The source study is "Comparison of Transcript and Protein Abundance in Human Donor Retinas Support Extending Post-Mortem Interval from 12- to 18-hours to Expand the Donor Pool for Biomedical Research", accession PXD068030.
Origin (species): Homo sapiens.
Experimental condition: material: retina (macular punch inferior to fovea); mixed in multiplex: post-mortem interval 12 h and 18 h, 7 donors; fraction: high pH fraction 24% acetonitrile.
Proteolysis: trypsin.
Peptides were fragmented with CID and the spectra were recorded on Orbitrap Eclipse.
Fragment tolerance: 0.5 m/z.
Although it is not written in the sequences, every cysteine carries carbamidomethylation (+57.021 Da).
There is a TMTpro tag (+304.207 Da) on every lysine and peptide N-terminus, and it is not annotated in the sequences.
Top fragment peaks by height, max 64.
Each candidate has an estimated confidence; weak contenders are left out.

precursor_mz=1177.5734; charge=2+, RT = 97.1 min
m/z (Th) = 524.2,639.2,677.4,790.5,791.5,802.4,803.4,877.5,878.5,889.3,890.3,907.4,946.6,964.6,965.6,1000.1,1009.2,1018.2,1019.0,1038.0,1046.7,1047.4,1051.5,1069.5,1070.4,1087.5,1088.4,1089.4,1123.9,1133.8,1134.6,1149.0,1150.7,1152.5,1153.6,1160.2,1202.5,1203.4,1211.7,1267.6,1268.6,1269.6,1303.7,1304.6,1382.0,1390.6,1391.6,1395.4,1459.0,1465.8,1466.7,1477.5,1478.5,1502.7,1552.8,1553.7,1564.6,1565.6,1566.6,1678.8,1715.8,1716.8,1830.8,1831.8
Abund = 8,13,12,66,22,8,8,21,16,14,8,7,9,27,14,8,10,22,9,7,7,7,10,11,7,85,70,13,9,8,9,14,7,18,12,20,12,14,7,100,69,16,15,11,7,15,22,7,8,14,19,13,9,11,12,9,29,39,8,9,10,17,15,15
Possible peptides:
1) TLSAISSSTDPTSYDGFGPF (confidence 99%)
PTMs: only the fixed ones
Monoisotopic mass: 2353.1286 Da
Intensity explained: 67%
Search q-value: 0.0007
Protein: Ornithine aminotransferase, mitochondrial (OAT, P04181)
Taxon: Homo sapiens
Order not fixed by the main ion series: T1-A4, P11-T12, G16-F20
Marked peaks: {"524.2": "y5+", "639.2": "y6+", "802.4": "y7+", "889.3": "y8+", "1087.5": "y10+", "1202.5": "y11+", "1390.6": "y13+", "1477.5": "y14+", "1564.6": "y15+", "677.4": "b4+", "790.5": "b5+", "877.5": "b6+", "964.6": "b7+", "1051.5": "b8+", "1152.5": "b9+", "1267.6": "b10+", "1465.8": "b12+", "1552.8": "b13+", "1715.8": "b14+", "1830.8": "b15+", "1069.5": "y10-H2O+", "946.6": "b7-H2O+", "1134.6": "b9-H2O+", "791.5": "b5+ isotope", "890.3": "y8+ isotope", "965.6": "b7+ isotope", "1070.4": "y10-H2O+ isotope", "1088.4": "y10+ isotope", "1153.6": "b9+ isotope", "1268.6": "b10+ isotope", "1478.5": "y14+ isotope", "1553.7": "b13+ isotope", "1831.8": "b15+ isotope"}